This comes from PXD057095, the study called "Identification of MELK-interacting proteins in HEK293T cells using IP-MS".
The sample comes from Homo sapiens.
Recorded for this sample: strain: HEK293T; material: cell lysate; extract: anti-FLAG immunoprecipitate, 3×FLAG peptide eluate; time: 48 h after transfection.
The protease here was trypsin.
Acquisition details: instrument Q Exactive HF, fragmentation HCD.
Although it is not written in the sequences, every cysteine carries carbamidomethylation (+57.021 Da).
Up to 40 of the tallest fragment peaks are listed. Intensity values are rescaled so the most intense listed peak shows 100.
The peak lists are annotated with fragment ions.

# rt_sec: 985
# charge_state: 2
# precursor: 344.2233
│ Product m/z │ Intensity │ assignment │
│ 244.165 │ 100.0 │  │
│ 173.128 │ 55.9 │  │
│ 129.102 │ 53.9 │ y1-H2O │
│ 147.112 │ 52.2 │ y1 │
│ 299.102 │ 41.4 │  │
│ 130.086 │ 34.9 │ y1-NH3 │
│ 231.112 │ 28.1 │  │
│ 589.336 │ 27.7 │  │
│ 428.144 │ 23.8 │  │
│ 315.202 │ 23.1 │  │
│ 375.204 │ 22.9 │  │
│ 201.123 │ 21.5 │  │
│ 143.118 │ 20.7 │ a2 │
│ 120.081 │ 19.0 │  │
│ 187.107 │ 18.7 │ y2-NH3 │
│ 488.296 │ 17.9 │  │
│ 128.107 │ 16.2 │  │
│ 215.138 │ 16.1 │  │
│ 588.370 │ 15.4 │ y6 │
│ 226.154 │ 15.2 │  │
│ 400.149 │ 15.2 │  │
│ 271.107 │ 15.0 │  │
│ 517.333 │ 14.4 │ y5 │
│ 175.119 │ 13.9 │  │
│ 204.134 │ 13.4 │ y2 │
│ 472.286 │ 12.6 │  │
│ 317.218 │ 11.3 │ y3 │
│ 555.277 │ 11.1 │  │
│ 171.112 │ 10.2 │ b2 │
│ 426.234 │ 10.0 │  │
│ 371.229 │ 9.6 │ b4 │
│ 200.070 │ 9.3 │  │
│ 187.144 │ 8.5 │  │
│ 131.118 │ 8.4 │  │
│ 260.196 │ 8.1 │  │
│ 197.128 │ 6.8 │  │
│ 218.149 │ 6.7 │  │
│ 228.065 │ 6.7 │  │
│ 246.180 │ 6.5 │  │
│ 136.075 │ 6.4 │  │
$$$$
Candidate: VASLLGK [very strong, 99%]
Chemical formula: C31H58N8O9; Precursor error: -0.9 ppm; Matched intensity: 31%; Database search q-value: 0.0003; Precursor neutral mass: 686.432 Da; Stretches of unproven order: S3-L4